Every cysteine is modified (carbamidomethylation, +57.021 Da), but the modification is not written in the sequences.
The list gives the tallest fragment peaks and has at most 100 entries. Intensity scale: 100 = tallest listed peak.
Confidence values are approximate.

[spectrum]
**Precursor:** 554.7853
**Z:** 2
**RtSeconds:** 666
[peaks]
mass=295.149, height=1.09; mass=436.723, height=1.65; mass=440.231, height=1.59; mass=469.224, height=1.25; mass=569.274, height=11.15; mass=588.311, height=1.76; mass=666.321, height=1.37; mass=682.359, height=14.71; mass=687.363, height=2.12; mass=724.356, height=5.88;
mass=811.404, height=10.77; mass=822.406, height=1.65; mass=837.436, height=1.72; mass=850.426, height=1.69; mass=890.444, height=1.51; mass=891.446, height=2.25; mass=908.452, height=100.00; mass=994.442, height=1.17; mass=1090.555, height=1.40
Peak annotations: 295.149 y2-NH3, 440.231 y4, 469.224 PELE internal, 569.274 y5, 682.359 y6, 811.404 y7, 890.444 y8-H2O, 908.452 y8
Call: TVPELEGAHR
Conf.: firm, 99%
Mods: none
Elemental formula: C47H77N15O16
Precursor mass error: -10.1 ppm
Intensity explained: 86%
Source protein: Coatomer subunit alpha (PDIGIT_LOCUS8396, A0A9W4XRX3)
Organism: Periconia digitata
Termini: one end was not made by the enzyme

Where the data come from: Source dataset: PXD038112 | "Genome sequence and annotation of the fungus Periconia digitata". The sample was obtained from Periconia digitata. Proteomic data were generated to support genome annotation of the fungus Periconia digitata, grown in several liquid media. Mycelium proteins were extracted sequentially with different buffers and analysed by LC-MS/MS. Recorded for this sample: strain: Y3 (CNCM I-4278); material: mycelium. enzyme=trypsin. MS used: timsTOF Pro.